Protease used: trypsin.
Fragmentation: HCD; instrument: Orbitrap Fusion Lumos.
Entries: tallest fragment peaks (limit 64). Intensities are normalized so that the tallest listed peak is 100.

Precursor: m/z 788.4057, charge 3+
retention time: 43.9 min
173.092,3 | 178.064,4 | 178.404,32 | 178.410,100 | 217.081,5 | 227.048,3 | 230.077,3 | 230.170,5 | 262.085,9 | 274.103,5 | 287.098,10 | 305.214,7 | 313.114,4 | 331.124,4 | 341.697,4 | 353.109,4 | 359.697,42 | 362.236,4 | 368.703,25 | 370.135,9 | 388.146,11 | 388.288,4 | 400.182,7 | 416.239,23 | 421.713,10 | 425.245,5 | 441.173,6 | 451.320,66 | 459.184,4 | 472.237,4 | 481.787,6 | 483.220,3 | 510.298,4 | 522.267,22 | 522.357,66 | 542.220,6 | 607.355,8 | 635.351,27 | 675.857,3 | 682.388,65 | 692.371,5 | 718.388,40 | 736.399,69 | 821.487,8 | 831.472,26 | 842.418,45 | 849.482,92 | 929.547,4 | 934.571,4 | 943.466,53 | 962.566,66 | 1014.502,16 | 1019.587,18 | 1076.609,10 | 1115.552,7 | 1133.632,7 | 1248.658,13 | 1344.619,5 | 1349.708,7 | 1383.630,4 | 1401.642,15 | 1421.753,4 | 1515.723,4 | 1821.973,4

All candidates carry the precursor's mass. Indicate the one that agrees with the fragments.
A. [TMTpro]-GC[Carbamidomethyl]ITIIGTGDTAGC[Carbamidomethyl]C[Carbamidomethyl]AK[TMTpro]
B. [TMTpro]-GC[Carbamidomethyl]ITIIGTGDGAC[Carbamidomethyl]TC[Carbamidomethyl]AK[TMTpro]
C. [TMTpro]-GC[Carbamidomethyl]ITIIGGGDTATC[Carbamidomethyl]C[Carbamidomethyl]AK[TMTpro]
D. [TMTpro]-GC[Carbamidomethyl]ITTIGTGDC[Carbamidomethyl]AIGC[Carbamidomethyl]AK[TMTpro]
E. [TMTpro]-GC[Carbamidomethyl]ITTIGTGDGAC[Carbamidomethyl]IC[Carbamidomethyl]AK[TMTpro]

Answer C: [TMTpro]-GC[Carbamidomethyl]ITIIGGGDTATC[Carbamidomethyl]C[Carbamidomethyl]AK[TMTpro].

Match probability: 99%
Labelled peaks: TA internal (173.092); DT internal (217.081); GGD internal (230.077); TC[Carbamidomethyl] internal (262.085); GDT internal (274.103); GGGD internal (287.098); cleaved tag (305.214); GGDT internal (331.124); y3^2+ (341.697); b1 (362.236); y4^2+ (421.713); y1 (451.320); y5^2+ (472.237); b2 (522.267); y2 (522.357); a3 (607.355); b3 (635.351); y3 (682.388); b4-H2O (718.388); b4 (736.399); a5 (821.487); b5-H2O (831.472); y4 (842.418); b5 (849.482); a6 (934.571); y5 (943.466); b6 (962.566); y6 (1014.502); b7 (1019.587); b8 (1076.609); y7 (1115.552); b9 (1133.632); b10 (1248.658); y10 (1344.619); b11 (1349.708); y11-H2O (1383.630); y11 (1401.642)